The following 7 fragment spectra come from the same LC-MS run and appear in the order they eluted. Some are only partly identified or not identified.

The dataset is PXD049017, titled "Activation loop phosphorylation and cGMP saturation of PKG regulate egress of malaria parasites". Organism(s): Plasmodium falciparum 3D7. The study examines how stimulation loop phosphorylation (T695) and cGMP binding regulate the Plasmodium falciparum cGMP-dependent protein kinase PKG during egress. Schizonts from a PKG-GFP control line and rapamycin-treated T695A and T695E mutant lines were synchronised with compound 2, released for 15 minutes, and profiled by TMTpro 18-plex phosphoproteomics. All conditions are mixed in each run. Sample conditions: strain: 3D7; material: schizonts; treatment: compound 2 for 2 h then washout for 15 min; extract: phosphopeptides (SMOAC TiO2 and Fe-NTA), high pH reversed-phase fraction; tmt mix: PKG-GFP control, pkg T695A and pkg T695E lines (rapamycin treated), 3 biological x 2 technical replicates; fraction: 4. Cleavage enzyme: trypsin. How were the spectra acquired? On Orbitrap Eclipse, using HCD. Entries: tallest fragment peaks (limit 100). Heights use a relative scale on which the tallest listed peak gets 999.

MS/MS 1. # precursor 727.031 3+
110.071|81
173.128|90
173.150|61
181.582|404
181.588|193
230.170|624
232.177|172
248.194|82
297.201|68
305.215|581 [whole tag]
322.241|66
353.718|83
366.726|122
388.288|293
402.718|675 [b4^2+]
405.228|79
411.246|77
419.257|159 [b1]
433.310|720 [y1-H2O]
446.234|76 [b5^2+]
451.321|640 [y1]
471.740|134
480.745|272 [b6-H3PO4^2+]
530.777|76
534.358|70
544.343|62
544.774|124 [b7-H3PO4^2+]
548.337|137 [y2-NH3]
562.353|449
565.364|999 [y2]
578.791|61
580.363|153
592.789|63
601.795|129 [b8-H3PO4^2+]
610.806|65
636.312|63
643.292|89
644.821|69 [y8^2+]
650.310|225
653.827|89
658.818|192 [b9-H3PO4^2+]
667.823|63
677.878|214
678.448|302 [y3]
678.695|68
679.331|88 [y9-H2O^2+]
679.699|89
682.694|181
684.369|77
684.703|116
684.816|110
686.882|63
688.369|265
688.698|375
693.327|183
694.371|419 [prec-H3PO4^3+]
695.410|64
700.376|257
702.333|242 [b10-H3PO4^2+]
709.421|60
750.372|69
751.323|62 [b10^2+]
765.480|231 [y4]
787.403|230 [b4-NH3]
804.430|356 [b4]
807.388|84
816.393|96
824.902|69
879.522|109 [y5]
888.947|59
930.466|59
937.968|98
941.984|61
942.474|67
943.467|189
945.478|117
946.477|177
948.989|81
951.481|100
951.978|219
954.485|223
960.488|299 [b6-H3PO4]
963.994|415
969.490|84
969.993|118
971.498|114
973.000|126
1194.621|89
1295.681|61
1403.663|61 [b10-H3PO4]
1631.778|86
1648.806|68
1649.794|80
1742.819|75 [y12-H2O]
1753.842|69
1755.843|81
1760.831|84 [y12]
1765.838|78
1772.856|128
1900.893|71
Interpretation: [+304.2071]-NRNDSS[+79.9663]QNNSINK[+304.2071]
Reliability: strong
Other possibilities: nothing close

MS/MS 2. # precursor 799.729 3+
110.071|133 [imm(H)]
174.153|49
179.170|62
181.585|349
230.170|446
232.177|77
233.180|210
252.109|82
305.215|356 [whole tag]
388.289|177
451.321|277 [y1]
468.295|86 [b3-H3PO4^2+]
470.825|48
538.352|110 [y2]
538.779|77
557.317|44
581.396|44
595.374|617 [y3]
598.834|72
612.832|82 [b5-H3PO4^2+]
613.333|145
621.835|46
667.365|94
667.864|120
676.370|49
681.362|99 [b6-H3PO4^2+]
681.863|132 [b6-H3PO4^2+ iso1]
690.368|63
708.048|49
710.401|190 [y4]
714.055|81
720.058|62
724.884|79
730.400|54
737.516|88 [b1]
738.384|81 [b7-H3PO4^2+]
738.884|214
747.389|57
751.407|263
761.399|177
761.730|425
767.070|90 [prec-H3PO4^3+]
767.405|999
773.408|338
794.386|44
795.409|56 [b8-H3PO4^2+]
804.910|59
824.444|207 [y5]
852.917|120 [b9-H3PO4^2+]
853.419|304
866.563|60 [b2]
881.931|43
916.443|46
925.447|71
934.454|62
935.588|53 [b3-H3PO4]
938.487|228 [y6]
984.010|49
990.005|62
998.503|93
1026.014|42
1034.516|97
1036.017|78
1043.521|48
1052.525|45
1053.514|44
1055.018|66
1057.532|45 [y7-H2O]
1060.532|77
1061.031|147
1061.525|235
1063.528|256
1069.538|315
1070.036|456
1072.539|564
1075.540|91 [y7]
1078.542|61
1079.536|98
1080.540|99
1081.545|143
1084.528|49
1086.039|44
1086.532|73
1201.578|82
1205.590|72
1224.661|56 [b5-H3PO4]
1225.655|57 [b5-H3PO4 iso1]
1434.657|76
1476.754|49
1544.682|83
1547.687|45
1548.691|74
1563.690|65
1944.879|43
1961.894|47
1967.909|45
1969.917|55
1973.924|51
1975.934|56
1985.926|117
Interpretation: [+304.2071]-K[+304.2071]ES[+79.9663]C[+57.0215]EHNNDGSK[+304.2071]
Reliability: very strong
Other possibilities: nothing close

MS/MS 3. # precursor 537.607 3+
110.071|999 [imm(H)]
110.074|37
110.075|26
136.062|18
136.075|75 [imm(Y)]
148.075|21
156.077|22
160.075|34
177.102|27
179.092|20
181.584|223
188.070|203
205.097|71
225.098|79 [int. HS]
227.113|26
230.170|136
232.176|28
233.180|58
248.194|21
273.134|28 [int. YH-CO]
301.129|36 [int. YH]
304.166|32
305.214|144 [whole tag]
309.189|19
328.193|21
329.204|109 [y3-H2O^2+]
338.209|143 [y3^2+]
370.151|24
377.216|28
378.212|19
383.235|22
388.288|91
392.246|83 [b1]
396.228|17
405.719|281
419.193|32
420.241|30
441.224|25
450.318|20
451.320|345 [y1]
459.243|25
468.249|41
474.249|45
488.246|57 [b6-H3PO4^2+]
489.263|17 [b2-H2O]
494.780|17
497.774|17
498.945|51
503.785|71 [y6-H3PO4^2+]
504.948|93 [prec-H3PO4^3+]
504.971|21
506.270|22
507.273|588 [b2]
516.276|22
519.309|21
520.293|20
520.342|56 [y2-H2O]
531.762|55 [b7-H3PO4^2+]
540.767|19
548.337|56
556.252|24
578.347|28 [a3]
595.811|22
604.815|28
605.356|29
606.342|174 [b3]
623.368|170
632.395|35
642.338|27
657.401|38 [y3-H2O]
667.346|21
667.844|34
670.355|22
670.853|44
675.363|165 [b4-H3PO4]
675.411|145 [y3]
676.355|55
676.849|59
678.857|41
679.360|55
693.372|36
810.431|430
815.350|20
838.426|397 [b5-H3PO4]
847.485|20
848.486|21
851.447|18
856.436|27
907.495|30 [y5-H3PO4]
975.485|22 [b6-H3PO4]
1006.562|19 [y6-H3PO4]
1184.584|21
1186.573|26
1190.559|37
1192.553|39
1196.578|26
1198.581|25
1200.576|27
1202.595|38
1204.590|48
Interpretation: [+304.2071]-SDVS[+79.9663]YHSK[+304.2071]
Reliability: strong
Other possibilities: nothing close

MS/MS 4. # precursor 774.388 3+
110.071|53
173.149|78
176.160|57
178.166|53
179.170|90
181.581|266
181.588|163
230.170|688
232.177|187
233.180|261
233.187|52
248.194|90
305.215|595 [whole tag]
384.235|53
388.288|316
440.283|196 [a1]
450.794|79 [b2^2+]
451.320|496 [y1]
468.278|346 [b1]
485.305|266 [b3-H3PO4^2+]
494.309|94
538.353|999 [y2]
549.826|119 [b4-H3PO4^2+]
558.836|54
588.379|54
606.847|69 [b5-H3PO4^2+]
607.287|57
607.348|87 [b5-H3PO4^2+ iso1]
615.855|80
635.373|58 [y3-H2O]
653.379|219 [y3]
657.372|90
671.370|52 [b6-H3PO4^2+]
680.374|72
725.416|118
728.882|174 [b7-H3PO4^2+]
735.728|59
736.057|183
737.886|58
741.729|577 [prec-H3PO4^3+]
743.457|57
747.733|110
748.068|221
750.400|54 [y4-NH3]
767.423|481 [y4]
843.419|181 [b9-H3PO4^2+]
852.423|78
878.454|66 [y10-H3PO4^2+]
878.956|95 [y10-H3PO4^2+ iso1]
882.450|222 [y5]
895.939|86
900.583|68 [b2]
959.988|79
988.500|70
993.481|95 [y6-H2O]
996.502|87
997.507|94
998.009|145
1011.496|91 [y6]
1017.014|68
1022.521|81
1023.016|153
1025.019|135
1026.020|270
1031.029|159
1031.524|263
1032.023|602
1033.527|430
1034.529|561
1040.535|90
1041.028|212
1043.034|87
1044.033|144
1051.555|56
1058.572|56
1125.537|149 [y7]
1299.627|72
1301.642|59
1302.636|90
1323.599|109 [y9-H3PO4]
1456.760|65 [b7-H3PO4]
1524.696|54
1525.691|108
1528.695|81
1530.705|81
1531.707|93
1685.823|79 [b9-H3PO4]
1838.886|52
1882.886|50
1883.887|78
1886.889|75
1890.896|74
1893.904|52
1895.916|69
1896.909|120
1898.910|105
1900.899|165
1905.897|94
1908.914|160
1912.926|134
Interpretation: [+304.2071]-YK[+304.2071]S[+79.9663]ENEDNDSK[+304.2071]
Reliability: very strong
Other possibilities: nothing close

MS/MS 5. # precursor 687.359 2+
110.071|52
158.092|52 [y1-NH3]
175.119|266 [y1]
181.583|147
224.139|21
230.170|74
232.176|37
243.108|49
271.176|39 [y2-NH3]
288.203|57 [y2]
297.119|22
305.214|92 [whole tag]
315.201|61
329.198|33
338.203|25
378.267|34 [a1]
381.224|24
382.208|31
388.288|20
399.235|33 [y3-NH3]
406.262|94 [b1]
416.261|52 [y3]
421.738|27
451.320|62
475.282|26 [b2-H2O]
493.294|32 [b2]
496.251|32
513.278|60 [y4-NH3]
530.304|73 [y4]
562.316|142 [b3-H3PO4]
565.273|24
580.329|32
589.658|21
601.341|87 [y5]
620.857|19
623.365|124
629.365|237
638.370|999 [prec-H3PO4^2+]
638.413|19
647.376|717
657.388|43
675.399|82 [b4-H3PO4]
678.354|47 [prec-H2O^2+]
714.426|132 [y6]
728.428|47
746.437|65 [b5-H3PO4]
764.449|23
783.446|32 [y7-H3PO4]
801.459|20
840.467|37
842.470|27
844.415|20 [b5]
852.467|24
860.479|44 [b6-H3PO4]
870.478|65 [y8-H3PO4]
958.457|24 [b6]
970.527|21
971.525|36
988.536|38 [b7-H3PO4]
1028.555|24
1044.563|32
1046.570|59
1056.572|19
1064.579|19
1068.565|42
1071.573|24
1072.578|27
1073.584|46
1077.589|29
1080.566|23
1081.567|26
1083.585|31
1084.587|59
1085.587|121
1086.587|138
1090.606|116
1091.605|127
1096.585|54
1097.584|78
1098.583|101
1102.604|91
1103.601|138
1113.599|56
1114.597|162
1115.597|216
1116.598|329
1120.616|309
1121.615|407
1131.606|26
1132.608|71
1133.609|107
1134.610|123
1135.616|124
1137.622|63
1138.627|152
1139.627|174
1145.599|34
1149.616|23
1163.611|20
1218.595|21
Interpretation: [+304.2071]-TSS[+79.9663]LANQIR
Reliability: strong
Other possibilities: [+304.2071]-TS[+79.9663]SLANQIR (very weak)
The fragments leave the site open.

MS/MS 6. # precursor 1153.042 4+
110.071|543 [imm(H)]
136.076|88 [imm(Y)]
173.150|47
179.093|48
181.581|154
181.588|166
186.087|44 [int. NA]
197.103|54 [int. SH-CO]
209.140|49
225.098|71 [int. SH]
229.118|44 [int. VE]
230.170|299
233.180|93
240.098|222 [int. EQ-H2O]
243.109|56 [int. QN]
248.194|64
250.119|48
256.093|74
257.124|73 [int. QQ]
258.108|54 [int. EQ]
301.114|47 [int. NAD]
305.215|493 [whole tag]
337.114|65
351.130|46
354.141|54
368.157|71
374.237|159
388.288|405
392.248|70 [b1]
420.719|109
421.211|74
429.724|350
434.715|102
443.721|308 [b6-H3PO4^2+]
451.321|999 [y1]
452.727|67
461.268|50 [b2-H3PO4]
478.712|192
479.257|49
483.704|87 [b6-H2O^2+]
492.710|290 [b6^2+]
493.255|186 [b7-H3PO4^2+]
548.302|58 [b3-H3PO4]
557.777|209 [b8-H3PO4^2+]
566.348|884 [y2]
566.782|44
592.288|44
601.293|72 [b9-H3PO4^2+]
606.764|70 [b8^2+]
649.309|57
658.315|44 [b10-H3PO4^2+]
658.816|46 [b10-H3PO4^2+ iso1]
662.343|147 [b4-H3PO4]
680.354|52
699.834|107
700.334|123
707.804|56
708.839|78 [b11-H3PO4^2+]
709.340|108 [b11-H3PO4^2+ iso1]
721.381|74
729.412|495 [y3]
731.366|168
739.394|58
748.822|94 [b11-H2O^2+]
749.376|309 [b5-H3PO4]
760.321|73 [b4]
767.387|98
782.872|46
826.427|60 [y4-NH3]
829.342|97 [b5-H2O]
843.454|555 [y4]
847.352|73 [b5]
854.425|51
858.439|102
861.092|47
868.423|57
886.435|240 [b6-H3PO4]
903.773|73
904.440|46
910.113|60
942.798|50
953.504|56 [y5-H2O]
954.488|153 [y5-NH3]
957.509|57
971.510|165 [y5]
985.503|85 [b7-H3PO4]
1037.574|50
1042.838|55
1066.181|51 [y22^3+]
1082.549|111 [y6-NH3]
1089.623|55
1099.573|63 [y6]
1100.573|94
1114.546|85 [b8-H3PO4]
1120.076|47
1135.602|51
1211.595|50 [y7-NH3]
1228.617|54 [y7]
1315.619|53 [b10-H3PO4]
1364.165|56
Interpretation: [+304.2071]-SS[+79.9663]SNSHVESNTFQNK[+304.2071]EETEVNADSAEQQNYDK[+304.2071]
Reliability: weak
Other possibilities: [+304.2071]-SSS[+79.9663]NSHVESNTFQNK[+304.2071]EETEVNADSAEQQNYDK[+304.2071] (very weak); [+304.2071]-S[+79.9663]SSNSHVESNTFQNK[+304.2071]EETEVNADSAEQQNYDK[+304.2071] (very weak); [+304.2071]-SSSNS[+79.9663]HVESNTFQNK[+304.2071]EETEVNADSAEQQNYDK[+304.2071] (very weak)
The fragments leave the site open.

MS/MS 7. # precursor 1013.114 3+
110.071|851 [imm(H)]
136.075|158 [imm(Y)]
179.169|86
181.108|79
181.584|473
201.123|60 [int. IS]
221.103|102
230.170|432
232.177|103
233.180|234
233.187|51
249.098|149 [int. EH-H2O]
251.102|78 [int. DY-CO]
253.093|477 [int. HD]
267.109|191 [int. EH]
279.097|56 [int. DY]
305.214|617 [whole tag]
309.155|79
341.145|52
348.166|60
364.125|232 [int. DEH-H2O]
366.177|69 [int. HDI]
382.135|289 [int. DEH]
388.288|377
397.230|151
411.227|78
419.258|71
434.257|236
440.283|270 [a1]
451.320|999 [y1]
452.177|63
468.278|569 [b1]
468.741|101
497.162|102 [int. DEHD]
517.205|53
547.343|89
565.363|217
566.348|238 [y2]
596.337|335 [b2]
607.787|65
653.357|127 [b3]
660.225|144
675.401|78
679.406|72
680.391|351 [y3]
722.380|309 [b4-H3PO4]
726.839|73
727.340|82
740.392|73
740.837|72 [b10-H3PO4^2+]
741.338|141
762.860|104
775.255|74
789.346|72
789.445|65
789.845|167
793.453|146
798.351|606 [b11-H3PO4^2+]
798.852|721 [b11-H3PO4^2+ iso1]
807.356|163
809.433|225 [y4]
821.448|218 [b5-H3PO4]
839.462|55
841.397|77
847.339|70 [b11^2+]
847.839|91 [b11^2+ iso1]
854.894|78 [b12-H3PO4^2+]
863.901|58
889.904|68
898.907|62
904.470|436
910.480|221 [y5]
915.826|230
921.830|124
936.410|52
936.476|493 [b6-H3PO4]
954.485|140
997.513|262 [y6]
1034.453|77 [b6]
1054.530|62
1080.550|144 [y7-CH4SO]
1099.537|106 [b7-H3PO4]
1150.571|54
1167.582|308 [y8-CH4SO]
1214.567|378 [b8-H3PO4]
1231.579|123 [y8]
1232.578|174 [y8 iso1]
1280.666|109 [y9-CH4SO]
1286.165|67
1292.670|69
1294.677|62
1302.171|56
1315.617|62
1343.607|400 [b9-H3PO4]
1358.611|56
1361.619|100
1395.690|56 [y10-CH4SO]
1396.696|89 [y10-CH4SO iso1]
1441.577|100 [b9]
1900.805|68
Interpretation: [+304.2071]-YQGS[+79.9663]VDYDEHDISM[+15.9949]STENDK[+304.2071]
Reliability: very strong
Other possibilities: nothing close